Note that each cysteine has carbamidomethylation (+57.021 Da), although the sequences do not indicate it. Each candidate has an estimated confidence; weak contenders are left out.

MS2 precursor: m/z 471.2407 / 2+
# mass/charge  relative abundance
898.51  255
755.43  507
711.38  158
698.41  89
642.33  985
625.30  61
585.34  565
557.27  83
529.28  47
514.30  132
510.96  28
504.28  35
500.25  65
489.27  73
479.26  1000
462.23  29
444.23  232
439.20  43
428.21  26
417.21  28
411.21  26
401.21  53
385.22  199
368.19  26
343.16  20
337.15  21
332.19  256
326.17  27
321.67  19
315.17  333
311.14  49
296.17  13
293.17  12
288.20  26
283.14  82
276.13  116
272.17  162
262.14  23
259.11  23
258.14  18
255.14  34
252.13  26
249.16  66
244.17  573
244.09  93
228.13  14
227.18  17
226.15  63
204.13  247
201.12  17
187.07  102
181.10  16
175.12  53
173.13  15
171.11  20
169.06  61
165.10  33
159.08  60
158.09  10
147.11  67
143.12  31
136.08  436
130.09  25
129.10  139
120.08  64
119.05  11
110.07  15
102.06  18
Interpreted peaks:
- 102.06: a1
- 120.08: immonium F
- 129.10: y1-H2O
- 130.09: y1-NH3
- 136.08: immonium Y
- 143.12: GL-CO internal
- 147.11: y1
- 159.08: a2
- 169.06: b2-H2O
- 171.11: GL internal
- 187.07: b2
- 204.13: y2
- 276.13: FQ internal
- 283.14: YF-CO internal
- 311.14: YF internal
- 315.17: y3-NH3
- 321.67: y5++
- 332.19: y3
- 439.20: YFQ internal
- 462.23: prec-H2O++
- 479.26: y4
- 625.30: y5-NH3
- 642.33: y5
Call: EGLYFQGK - 99%
Mods: none
Molecular formula: C44H64N10O13
Calculated monoisotopic mass: 940.4654 Da
Precursor error: +1.5 ppm
Backbone bonds with an ion: 6 of 7
Protein match: dihydroxy-acid dehydratase (PPAR00522_LOCUS10829, A0A7S0YG48)
Residues: 442-449
Observed mass: 940.467 Da

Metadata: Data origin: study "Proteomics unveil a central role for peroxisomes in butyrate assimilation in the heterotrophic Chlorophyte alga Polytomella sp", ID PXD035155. The specimen is from Polytomella sp. SAG 198.80. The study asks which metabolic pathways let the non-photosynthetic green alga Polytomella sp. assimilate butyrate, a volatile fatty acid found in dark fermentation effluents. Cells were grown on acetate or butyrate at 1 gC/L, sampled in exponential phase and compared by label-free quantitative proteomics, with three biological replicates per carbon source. enzyme=trypsin. Instrument | Q Exactive HF.